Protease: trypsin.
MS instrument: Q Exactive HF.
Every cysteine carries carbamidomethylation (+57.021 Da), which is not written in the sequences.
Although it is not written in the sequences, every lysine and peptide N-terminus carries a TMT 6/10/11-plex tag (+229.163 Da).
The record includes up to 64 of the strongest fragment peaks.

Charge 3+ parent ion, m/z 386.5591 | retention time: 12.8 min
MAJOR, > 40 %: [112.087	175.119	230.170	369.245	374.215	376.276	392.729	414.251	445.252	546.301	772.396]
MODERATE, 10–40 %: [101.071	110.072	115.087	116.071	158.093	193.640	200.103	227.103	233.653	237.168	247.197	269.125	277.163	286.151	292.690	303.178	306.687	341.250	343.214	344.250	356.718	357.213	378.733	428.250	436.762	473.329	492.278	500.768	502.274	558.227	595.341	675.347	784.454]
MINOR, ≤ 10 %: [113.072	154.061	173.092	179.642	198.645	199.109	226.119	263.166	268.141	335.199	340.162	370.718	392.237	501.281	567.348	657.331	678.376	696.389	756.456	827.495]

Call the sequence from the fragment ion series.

Since the precursor at m/z 386.5591 has charge 3+, its neutral mass is 1156.655 Da.

y ladder as read from the C-terminus, with water plus a proton (19.018) as the base:
y1 175.119: +156.101 = R
y2 303.178: +128.059 = Q
y3 374.215: +71.037 = A
y4 445.252: +71.037 = A
y5 546.301: +101.049 = T
y6 675.347: +129.046 = E
y7 772.396: +97.049 = P
From the last y ion up to MH+: 385.27 = R with the terminal +229.16

The peptide that matches is RPETAAQR, with a calculated mass of 1156.652 Da.

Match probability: 0.99
Ion assignments: imm(Q) (101.07); imm(R-NH3) (112.09); y1-NH3 (158.09); y1 (175.12); b1++ (193.64); whole tag (230.17); b2-NH3++ (233.65); y2-NH3 (286.15); y2 (303.18); b3++ (306.69); b4++ (357.21); y3 (374.22); b5++ (392.73); b6++ (428.25); y4 (445.25); b7++ (492.28); y5 (546.30); b3-NH3 (595.34); y6-H2O (657.33); y6 (675.35); b4-NH3 (696.39); a5 (756.46); y7 (772.40); b5 (784.45)